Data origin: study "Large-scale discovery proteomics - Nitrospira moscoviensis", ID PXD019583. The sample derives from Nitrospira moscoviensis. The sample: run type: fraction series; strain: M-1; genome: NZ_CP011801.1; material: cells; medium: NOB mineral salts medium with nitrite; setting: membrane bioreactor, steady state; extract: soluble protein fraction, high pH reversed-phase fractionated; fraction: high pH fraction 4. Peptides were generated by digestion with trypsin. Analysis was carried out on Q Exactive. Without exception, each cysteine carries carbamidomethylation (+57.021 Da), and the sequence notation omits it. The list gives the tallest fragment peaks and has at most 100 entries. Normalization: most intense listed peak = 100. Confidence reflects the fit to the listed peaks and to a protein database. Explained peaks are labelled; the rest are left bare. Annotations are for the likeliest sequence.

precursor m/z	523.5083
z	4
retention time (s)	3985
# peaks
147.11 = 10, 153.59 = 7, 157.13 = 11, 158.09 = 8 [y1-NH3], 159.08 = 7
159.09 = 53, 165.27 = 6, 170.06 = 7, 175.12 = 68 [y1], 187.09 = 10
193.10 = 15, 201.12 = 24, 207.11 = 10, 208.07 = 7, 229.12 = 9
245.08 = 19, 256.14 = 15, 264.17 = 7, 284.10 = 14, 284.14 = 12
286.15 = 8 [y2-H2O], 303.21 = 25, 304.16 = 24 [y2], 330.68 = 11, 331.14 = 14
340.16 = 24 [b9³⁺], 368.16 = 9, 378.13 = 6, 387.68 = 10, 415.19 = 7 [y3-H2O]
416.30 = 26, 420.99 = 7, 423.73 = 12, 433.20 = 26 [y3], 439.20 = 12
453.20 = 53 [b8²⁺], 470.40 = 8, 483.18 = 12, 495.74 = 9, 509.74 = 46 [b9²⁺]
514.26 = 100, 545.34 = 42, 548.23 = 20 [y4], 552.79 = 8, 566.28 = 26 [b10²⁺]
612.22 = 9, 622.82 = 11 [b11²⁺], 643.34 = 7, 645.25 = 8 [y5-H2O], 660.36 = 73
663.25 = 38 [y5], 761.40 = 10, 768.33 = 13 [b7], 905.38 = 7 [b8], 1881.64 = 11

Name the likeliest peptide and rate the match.
LMHGEEAHLLLALDDEER [very high, 99%]